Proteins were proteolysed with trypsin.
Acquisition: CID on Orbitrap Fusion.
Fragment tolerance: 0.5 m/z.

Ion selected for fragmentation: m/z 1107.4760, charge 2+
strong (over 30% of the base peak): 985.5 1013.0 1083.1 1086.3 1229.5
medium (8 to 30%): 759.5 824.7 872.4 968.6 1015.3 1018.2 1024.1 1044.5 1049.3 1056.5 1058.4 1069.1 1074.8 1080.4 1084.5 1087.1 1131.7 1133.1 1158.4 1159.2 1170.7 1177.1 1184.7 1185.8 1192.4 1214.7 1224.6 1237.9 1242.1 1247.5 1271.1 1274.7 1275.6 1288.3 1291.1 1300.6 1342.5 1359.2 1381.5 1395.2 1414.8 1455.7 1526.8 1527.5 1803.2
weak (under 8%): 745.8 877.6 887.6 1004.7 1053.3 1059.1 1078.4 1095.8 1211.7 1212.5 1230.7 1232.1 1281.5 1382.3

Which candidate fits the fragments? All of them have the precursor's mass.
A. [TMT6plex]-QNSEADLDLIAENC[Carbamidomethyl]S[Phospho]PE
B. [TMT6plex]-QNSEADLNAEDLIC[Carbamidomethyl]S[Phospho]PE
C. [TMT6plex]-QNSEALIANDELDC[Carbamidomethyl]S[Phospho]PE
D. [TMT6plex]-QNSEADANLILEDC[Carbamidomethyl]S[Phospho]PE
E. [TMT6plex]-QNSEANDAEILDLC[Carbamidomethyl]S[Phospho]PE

Choice C ([TMT6plex]-QNSEALIANDELDC[Carbamidomethyl]S[Phospho]PE). How many b and y ions does each candidate match? 4 for A, 4 for B, 14 for C, 6 for D and 6 for E.

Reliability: firm
What each peak is: 759.5 = b5, 872.4 = b6, 968.6 = b7-17, 985.5 = b7, 1044.5 = y8, 1056.5 = b8, 1058.4 = precursor-98^2, 1158.4 = y9, 1170.7 = b9, 1212.5 = y10-17, 1229.5 = y10, 1342.5 = y11, 1414.8 = b11, 1455.7 = y12, 1526.8 = y13